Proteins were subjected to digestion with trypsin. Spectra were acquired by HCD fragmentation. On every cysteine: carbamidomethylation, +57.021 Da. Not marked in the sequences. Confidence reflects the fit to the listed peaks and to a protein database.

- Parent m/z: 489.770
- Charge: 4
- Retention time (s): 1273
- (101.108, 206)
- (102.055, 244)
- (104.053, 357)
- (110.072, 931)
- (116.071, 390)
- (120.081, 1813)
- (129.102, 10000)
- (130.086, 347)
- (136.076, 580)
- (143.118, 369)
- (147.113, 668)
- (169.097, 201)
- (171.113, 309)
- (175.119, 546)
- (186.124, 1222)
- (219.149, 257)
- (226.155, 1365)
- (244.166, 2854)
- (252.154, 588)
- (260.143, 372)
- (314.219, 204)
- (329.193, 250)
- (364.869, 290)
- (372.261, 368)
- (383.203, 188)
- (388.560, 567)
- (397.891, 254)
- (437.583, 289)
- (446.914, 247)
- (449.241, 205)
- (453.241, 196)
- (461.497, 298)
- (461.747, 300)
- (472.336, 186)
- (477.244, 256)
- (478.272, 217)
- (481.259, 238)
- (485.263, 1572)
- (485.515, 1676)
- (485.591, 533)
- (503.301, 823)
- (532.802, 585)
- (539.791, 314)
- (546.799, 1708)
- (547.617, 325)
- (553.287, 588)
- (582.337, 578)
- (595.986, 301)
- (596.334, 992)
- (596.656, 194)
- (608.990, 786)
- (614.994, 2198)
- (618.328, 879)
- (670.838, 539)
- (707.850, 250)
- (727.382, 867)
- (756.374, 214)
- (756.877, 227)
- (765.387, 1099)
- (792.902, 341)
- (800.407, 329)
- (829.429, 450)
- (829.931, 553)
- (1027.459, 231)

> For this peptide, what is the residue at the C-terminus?
Lysine [K].

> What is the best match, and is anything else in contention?
LGKKGEADRHVFDMKPK
How sure: high

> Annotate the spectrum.
129.10 y1-H2O
244.17 y2
614.99 y16^3+
120.08 imm F
546.80 b10^2+
485.52 parent-NH3^4+
226.16 y2-H2O
186.12 internal-GK
596.33 b11^2+
110.07 imm H
618.33 y5
727.38 b13^2+
503.30 y4
147.11 y1
553.29 y14^3+
252.15 y4^2+
829.93 y14^2+ isotope
829.43 y14^2+
260.14 internal-MK
143.12 a2
372.26 y3
104.05 imm M
130.09 y1-NH3
792.90 b14^2+
171.11 b2
595.99 y15^3+
461.75 y16^4+ isotope
461.50 y16^4+
364.87 b10^3+
397.89 b11^3+
446.91 b12^3+
102.06 imm E
756.88 y13-H2O^2+ isotope
478.27 b9^2+
756.37 y13-H2O^2+
101.11 imm K
314.22 internal-GKK
383.20 y6^2+